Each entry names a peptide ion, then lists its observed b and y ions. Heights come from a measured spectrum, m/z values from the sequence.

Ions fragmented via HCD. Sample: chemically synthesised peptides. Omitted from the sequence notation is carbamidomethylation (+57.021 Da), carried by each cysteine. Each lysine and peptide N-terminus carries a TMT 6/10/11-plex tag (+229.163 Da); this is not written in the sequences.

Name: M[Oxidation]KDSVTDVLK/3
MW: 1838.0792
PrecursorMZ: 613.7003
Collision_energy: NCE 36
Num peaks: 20
245.184 1 y2^2+
367.735 3 b2^2+
376.276 100 y1
377.206 5 b1
425.249 52 b3^2+
468.765 19 b4^2+
489.360 83 y2
518.299 16 b5^2+
568.823 7 b6^2+
588.428 95 y3
626.336 51 b7^2+
675.871 13 b8^2+
703.455 40 y4
731.948 35 y9^2+
804.503 50 y5
849.490 1 b3
903.571 12 y6
990.603 47 y7
1035.591 1 b5
1105.630 6 y8

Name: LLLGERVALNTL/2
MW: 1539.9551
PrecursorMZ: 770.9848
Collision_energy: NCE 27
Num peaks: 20
233.150 11 y2
343.254 59 b1
347.193 11 y3
456.338 40 b2
460.277 6 y4
505.832 11 b7^2+
541.350 12 b8^2+
569.422 44 b3
597.892 21 b9^2+
630.382 5 y6
654.914 67 b10^2+
705.438 100 b11^2+
755.486 23 b5
786.483 26 y7
911.588 6 b6
972.547 35 y9
1081.693 8 b8
1085.631 32 y10
1194.777 11 b9
1198.715 41 y11

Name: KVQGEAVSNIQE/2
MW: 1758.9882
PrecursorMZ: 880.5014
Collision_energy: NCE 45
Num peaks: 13
148.060 4 y1
276.119 6 y2
536.332 100 b6^2+
585.866 28 b7^2+
587.428 33 b1
629.382 12 b8^2+
686.403 6 b9^2+
686.497 7 b2
814.555 7 b3
871.577 4 b4
1000.619 16 b5
1071.656 9 b6
1170.725 3 b7

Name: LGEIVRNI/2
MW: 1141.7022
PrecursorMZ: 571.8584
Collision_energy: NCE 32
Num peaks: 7
343.254 100 b1
449.290 100 b6^2+
506.311 67 b7^2+
529.318 67 b3
614.398 33 y5
642.402 67 b4
800.462 33 y7

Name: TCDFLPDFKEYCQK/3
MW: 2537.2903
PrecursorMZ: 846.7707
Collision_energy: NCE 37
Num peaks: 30
331.218 18 b1
376.276 33 y1
491.249 9 b2
504.334 13 y2
606.275 100 b3
657.368 8 y6^2+
664.365 23 y3
730.902 78 y7^2+
753.344 54 b4
788.416 3 y8^2+
791.921 10 b9^2+
827.428 26 y4
836.942 48 y9^2+
856.442 12 b10^2+
866.428 48 b5
893.484 8 y10^2+
937.974 4 b11^2+
956.471 18 y5
963.481 2 b6
967.018 15 y11^2+
1017.989 3 b12^2+
1024.532 4 y12^2+
1078.508 33 b7
1082.018 3 b13^2+
1104.547 6 y13^2+
1225.576 3 b8
1313.729 2 y6
1460.797 3 y7
1575.824 2 y8
1672.877 9 y9

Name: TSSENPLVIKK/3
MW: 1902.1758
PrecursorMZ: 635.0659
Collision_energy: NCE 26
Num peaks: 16
331.218 22 b1
367.270 17 y2^2+
376.276 50 y1
418.250 9 b2
423.812 38 y3^2+
473.347 31 y4^2+
578.415 65 y6^2+
733.534 33 y2
743.474 10 y9^2+
748.367 100 b5
764.461 64 b10^2+
786.990 42 y10^2+
846.618 60 y3
945.686 51 y4
958.504 22 b7
1057.573 23 b8

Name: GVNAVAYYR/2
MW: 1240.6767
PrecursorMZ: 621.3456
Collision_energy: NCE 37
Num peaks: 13
175.119 46 y1
287.192 20 b1
338.182 8 y2
386.260 16 b2
500.303 24 b3
501.246 5 y3
571.340 76 b4
572.283 6 y4
670.409 61 b5
741.446 100 b6
856.431 24 y7
904.509 40 b7
955.500 15 y8

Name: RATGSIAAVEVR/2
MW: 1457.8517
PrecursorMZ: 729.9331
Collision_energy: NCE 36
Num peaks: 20
175.119 55 y1
274.187 100 y2
386.271 16 b1
403.230 3 y3
408.250 3 b6^2+
443.769 14 b7^2+
479.288 27 b8^2+
502.298 5 y4
528.822 16 b9^2+
593.343 28 b10^2+
644.373 6 y6
757.457 2 y7
886.531 6 b7
901.510 5 y9
957.568 11 b8
1002.558 6 y10
1056.636 4 b9
1073.595 16 y11
1185.679 30 b10
1284.747 8 b11

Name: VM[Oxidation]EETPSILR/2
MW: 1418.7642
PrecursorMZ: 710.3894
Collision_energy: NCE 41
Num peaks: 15
175.119 100 y1
288.203 11 y2
329.239 47 b1
401.287 7 y3
476.274 5 b2
488.319 4 y4
585.372 49 y5
605.317 5 b3
686.420 38 y6
734.359 12 b4
815.462 22 y7
835.407 13 b5
944.505 17 y8
1019.492 7 b7
1132.576 1 b8

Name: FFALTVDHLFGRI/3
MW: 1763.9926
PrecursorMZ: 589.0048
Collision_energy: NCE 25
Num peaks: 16
132.102 8 y1
345.224 15 y3
371.722 53 y6^2+
429.235 22 y7^2+
478.769 22 y8^2+
492.293 57 y4
529.293 12 y9^2+
580.819 100 b8^2+
595.344 21 b3
605.377 38 y5
637.361 40 b9^2+
708.428 16 b4
742.436 15 y6
809.476 18 b5
857.463 23 y7
1023.571 28 b7

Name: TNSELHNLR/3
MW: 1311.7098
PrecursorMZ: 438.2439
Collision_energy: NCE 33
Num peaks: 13
175.119 23 y1
270.156 65 y4^2+
288.203 15 y2
326.698 20 y5^2+
402.246 75 y3
456.243 10 b6^2+
513.264 5 b7^2+
532.293 13 b3
539.305 100 y4
652.389 12 y5
661.335 44 b4
774.419 13 b5
781.432 4 y6